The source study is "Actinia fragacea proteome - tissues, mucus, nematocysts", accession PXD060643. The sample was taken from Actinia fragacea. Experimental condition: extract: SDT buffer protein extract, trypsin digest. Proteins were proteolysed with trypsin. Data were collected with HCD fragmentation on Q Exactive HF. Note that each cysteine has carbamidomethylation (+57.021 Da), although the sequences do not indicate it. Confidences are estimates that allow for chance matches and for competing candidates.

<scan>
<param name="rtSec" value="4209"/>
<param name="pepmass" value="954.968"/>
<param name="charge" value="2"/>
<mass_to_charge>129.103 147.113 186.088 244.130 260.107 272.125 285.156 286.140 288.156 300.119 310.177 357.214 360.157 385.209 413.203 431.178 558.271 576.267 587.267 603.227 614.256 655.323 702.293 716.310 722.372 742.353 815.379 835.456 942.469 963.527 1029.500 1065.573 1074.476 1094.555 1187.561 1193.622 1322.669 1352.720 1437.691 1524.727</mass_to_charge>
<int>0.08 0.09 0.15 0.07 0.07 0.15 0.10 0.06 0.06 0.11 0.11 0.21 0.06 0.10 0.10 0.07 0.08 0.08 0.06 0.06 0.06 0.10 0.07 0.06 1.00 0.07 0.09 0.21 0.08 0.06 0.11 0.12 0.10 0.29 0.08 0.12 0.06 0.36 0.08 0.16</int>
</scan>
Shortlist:
  LN[Deamidated]GVSDEVMQIPSDIYK: 95%
Calculated monoisotopic mass: 1907.9186 Da | Matched intensity: 71% | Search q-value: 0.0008 | Protein match: Endothelin-converting enzyme homolog (LOC116300266, A0A6P8IC11) | Residues: 146-162
Labelled peaks: 129.103 y1-H2O, 147.113 y1, 244.130 int(GVS), 260.107 int(MQ), 272.125 int(N[Deamidated]GV), 286.140 b3, 300.119 int(PSD), 310.177 y2, 357.214 a4, 360.157 int(EVM), 385.209 b4, 413.203 int(IPSD), 431.178 int(VSDE), 576.267 int(PSDIY), 587.267 b6, 716.310 b7, 722.372 y6, 815.379 b8, 835.456 y7, 1074.476 b10, 1094.555 y9, 1187.561 b11, 1193.622 y10, 1322.669 y11, 1437.691 y12, 1524.727 y13